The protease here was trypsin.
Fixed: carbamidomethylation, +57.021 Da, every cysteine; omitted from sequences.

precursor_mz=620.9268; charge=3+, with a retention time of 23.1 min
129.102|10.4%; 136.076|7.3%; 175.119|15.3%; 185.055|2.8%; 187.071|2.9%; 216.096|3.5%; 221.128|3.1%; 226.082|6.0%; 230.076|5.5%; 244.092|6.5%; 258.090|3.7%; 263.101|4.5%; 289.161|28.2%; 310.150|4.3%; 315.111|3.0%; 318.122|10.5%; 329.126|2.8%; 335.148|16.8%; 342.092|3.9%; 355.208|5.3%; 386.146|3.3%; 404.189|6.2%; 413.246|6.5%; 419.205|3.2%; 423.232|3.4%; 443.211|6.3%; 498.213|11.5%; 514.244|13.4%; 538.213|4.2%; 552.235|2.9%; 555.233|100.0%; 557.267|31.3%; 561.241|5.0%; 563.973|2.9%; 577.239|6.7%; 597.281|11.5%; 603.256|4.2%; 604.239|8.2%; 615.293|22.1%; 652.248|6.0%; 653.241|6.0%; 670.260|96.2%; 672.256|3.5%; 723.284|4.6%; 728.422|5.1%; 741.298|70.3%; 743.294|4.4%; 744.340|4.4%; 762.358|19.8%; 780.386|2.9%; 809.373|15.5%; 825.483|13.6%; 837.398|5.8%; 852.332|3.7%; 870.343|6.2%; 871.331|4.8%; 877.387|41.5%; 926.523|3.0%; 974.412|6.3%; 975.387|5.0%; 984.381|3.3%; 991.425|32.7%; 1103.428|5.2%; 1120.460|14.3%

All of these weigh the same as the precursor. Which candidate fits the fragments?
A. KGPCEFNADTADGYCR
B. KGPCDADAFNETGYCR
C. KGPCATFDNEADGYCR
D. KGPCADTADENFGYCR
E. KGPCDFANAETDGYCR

Which one? C, KGPCATFDNEADGYCR. Matching b and y ions: 8 for A, 6 for B, 15 for C, 6 for D and 6 for E.

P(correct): 99%
Ions assigned: 555.233 -> y4; 670.260 -> y5; 741.298 -> y6; 877.387 -> b8; 991.425 -> b9; 615.293 -> b6; 762.358 -> b7; 335.148 -> y2; 175.119 -> y1; 1120.460 -> b10; 514.244 -> b5; 498.213 -> y3; 597.281 -> b6-H2O; 318.122 -> y2-NH3; 136.076 -> imm. Y; 577.239 -> int(PCATF); 244.092 -> int(NE); 974.412 -> b9-NH3; 443.211 -> b4; 870.343 -> y7; 652.248 -> y5-H2O; 653.241 -> y5-NH3; 226.082 -> int(NE-H2O); 230.076 -> int(DN); 723.284 -> y6-H2O; 263.101 -> int(FD); 744.340 -> b7-H2O; 538.213 -> y4-NH3; 258.090 -> int(PC); 852.332 -> y7-H2O; 216.096 -> int(NE-CO); 386.146 -> int(GPCA); 984.381 -> y8; 315.111 -> int(GPC); 187.071 -> int(AD); 329.126 -> int(PCA)
Apparently also in the isolation window: TAHLVEEGVTPPKTPASK/3 at m/z 621.34, with 310.150 -> b3; 423.232 -> b4; 780.386 -> b7; 825.483 -> y8; 926.523 -> y9